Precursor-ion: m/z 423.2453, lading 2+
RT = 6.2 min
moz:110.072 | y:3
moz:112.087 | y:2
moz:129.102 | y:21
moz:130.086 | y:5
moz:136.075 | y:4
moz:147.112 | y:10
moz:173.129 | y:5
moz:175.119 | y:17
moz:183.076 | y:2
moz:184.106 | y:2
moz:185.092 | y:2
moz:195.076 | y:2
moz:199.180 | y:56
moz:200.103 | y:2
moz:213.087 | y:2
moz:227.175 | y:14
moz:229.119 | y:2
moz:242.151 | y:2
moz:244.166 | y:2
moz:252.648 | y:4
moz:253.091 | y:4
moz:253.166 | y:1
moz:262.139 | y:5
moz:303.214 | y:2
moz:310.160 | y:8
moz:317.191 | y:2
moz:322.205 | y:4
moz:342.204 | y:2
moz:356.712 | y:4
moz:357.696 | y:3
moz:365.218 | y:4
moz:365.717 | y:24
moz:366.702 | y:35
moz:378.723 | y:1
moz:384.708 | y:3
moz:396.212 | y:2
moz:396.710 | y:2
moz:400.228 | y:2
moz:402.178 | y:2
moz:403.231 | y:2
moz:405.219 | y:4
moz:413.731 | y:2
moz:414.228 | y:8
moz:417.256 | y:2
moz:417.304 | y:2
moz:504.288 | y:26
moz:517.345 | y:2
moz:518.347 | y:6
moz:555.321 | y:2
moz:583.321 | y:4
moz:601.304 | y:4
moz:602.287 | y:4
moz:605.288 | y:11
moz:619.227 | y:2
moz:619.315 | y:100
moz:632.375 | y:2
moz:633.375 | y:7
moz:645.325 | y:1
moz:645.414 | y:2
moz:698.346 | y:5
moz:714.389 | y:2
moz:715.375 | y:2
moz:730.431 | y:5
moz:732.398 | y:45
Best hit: ILDSNKR (almost certain)
Formula: C35H64N12O12; Precursor error: -0.7 ppm; Observed mass: 844.476 Da
Ions assigned: 112.087 immonium R-NH3, 175.119 y1, 199.180 a2, 227.175 b2, 229.119 int(LD), 252.648 y4++, 303.214 y2, 310.160 y5++, 342.204 b3, 357.696 y6-H2O++, 366.702 y6++, 400.228 y3-NH3, 417.256 y3, 504.288 y4, 601.304 y5-H2O, 602.287 y5-NH3, 619.315 y5, 714.389 y6-H2O, 715.375 y6-NH3, 732.398 y6

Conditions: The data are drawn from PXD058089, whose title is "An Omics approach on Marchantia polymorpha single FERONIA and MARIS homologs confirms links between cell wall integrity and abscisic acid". Sample source (organism): Marchantia polymorpha. Recorded for this sample: run type: fraction series; material: thallus with rhizoids; pooled conditions: Tak-1, Tak-2, Mpfer-1, Mpmri-1; extract: strong cation exchange fractionation; fraction: SCX fraction 8. Proteolysis: trypsin. Precursors were fragmented using HCD; instrument: Q Exactive Plus.